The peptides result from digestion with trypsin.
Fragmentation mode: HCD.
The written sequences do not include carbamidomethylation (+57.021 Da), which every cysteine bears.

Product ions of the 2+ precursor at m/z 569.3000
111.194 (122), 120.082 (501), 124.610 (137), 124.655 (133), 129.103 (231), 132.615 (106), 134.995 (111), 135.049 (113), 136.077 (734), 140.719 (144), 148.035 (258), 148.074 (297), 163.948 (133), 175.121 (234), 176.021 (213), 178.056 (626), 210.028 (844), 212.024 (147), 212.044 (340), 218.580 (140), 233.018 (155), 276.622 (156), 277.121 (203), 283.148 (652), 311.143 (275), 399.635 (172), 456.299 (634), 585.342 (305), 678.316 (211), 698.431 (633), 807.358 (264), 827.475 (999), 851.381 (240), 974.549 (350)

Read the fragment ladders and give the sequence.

With m/z 569.3000 and charge 2+, the precursor has a neutral mass of 1136.585 Da.

Beginning at water plus a proton (19.018), read the y ions from the C-terminus:
y1 175.121: +156.103 = R
y? 456.299: +281.178 = unidentified residues
y? 585.342: +129.043 = E
y? 698.431: +113.089 = L/I
y? 827.475: +129.044 = E
y? 974.549: +147.074 = F
Spacing between the final y ion and MH+: 163.04 = Y

These singly charged ions give only part of the sequence: YFELE<gap 281.178>R. Any L could be I.

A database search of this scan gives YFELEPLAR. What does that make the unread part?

PLA weighs 281.174, for the gap of 281.178.
Its calculated mass is 1136.587 Da, and the precursor gives 1136.585.

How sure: very high
What each peak is:
175.12 → y1+
456.30 → y4+
585.34 → y5+
698.43 → y6+
827.48 → y7+
974.55 → y8+
311.14 → b2+
283.15 → a2+
277.12 → internal FE
120.08 → immonium F
136.08 → immonium Y